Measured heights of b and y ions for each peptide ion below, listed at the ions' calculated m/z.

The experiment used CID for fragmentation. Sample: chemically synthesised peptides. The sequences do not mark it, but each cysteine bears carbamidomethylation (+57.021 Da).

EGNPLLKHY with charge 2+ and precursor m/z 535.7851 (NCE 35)
    182.081=15 = y1
    187.071=2 = b2
    301.114=19 = b3
    319.140=46 = y2
    337.205=4 = y5^2
    376.719=2 = b7^2
    385.732=36 = y6^2
    398.167=1 = b4
    442.753=22 = y7^2
    445.248=100 = b8^2
    447.235=32 = y3
    471.264=52 = y8^2
    511.251=4 = b5
    560.319=26 = y4
    624.335=11 = b6
    673.403=10 = y5
    752.430=5 = b7
    770.456=75 = y6
    884.499=2 = y7
    889.489=10 = b8

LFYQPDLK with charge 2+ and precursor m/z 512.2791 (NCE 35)
    260.197=9 = y2
    261.160=30 = b2
    382.203=6 = y6^2
    424.223=6 = b3
    455.737=4 = y7^2
    472.277=23 = y4
    552.282=9 = b4
    600.335=11 = y5
    763.398=100 = y6
    764.361=43 = b6
    877.445=2 = b7
    910.467=6 = y7

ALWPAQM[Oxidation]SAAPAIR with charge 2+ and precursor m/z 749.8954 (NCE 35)
    371.208=5 = b3
    456.293=32 = y4
    480.750=2 = y9^2
    527.330=9 = y5
    539.298=1 = b5
    564.795=100 = y11^2
    598.367=3 = y6
    657.835=67 = y12^2
    667.356=4 = b6
    685.399=6 = y7
    714.377=3 = y13^2
    814.392=3 = b7
    832.435=6 = y8
    901.424=2 = b8
    960.493=3 = y9
    972.461=6 = b9
    1031.530=2 = y10
    1043.498=24 = b10
    1128.583=43 = y11
    1211.588=1 = b12
    1324.672=5 = b13

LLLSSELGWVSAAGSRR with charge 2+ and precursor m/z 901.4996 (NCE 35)
    331.220=2 = y2
    340.259=4 = b3
    402.228=2 = y8^2
    418.252=3 = y3
    427.292=3 = b4
    475.274=4 = y4
    495.267=8 = y9^2
    514.324=2 = b5
    523.778=13 = y10^2
    546.311=6 = y5
    580.320=100 = y11^2
    617.348=6 = y6
    643.366=13 = b6
    644.841=27 = y12^2
    688.357=37 = y13^2
    704.380=14 = y7
    731.873=25 = y14^2
    756.450=7 = b7
    788.416=46 = y15^2
    803.448=19 = y8
    813.472=7 = b8
    814.444=7 = b16^2
    844.958=18 = y16^2
    989.528=8 = y9
    999.551=6 = b9
    1046.549=15 = y10
    1098.619=11 = b10
    1159.633=14 = y11
    1185.651=3 = b11
    1256.688=1 = b12
    1288.676=4 = y12
    1327.726=2 = b13
    1375.708=5 = y13
    1384.747=2 = b14
    1462.740=4 = y14
    1575.824=1 = y15
    1627.880=34 = b16

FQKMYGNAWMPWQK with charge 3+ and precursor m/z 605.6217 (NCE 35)
    275.171=1 = y2
    276.134=8 = b2
    279.655=5 = y4^2
    345.176=9 = y5^2
    404.229=4 = b3
    435.202=3 = b7^2
    438.215=20 = y6^2
    461.251=6 = y3
    470.721=13 = b8^2
    473.734=4 = y7^2
    530.755=3 = y8^2
    535.270=4 = b4
    558.303=100 = y4
    559.266=30 = y9^2
    563.761=23 = b9^2
    629.281=19 = b10^2
    640.798=2 = y10^2
    677.807=1 = b11^2
    689.344=64 = y5
    698.333=5 = b5
    706.318=4 = y11^2
    755.354=3 = b6
    770.847=32 = b12^2
    834.876=12 = b13^2
    869.397=4 = b7
    875.423=40 = y6
    940.435=17 = b8
    946.460=5 = y7
    1126.514=4 = b9
    1257.554=2 = b10

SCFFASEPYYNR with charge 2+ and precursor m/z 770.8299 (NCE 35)
    248.070=3 = b2
    289.162=4 = y2
    395.138=10 = b3
    452.225=6 = y3
    542.207=8 = b4
    613.244=17 = b5
    615.289=3 = y4
    647.299=7 = y10^2
    700.276=7 = b6
    712.341=100 = y5
    727.314=1 = y11^2
    829.319=28 = b7
    841.384=27 = y6
    928.416=51 = y7
    999.453=33 = y8
    1089.435=4 = b9
    1146.521=20 = y9
    1252.498=5 = b10
    1293.590=15 = y10
    1366.541=2 = b11

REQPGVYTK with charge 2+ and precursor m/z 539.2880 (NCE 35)
    248.160=27 = y2
    284.646=3 = b5^2
    286.151=7 = b2
    334.180=3 = b6^2
    396.716=3 = y7^2
    411.224=43 = y3
    414.210=36 = b3
    415.711=9 = b7^2
    461.237=3 = y8^2
    466.235=21 = b8^2
    510.292=5 = y4
    511.262=5 = b4
    567.314=2 = y5
    568.284=9 = b5
    664.366=29 = y6
    667.352=100 = b6
    792.425=3 = y7
    830.416=94 = b7
    921.468=2 = y8
    931.463=54 = b8

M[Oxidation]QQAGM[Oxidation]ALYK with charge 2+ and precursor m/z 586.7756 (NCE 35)
    276.101=37 = b2
    310.176=34 = y2
    321.170=2 = y5^2
    385.199=1 = y7^2
    404.160=33 = b3
    423.260=16 = y3
    449.229=3 = y8^2
    475.197=27 = b4
    494.297=18 = y4
    532.218=11 = b5
    641.333=12 = y5
    679.254=6 = b6
    698.354=72 = y6
    750.291=7 = b7
    769.391=100 = y7
    863.375=26 = b8
    897.450=81 = y8
    1025.508=3 = y9
    1026.438=20 = b9

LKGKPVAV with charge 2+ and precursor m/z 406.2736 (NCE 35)
    118.086=1 = y1
    189.123=5 = y2
    242.186=23 = b2
    347.734=19 = b7^2
    349.732=25 = y7^2
    385.245=8 = y4
    427.303=4 = b4
    513.340=2 = y5
    570.361=100 = y6
    623.424=11 = b6
    694.461=10 = b7
    698.456=3 = y7